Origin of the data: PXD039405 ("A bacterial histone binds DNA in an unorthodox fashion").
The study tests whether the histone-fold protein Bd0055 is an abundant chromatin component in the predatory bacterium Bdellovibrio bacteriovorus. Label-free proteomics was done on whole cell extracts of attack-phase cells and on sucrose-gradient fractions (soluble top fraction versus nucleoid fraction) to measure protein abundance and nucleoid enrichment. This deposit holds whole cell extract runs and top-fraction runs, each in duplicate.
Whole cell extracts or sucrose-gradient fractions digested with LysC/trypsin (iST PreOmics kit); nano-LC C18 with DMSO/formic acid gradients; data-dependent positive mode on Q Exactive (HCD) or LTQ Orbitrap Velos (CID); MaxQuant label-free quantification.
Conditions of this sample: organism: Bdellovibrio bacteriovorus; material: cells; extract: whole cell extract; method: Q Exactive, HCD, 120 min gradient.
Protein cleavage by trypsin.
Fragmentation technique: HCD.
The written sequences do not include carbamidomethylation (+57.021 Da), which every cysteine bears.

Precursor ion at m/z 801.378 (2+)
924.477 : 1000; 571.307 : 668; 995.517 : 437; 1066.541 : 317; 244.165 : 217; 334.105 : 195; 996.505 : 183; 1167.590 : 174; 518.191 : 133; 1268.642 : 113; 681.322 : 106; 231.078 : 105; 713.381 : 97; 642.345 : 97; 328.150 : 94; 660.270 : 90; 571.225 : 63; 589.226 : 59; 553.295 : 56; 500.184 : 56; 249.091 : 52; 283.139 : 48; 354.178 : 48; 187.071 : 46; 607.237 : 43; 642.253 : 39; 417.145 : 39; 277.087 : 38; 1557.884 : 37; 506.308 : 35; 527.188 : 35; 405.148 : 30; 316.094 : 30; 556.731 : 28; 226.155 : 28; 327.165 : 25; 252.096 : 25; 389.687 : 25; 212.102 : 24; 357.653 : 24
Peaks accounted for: [(244.17, "y2"), (571.31, "y5"), (642.35, "y6"), (713.38, "y7"), (924.48, "y9"), (995.52, "y10"), (1066.54, "y11"), (1167.59, "y12"), (1268.64, "y13"), (187.07, "b2"), (334.11, "b3"), (607.24, "b6"), (226.16, "y2-H2O"), (553.30, "y5-H2O"), (316.09, "b3-H2O"), (417.15, "b4-H2O"), (518.19, "b5-H2O"), (589.23, "b6-H2O"), (660.27, "b7-H2O"), (212.10, "int. PN"), (231.08, "int. M(+15.99)T-H2O"), (249.09, "int. M(+15.99)T"), (277.09, "int. EM(+15.99)"), (283.14, "int. APN"), (328.15, "int. PET"), (354.18, "int. AAPN")]
Sequence: GEM(+15.99)TTAAPNAAPETPK
Conf.: high
Could also be: none
Chemical formula: C66H108N18O26S; Calculated monoisotopic mass: 1600.7403 Da; Backbone bonds with an ion: 10 of 15; Source protein: FecR protein domain-containing protein (B9G79_06095, A0A1Z3N6U7); Organism: Bdellovibrio bacteriovorus; Order not shown by the fragments: G1-E2, P8-N9, P12-T14, P15-K16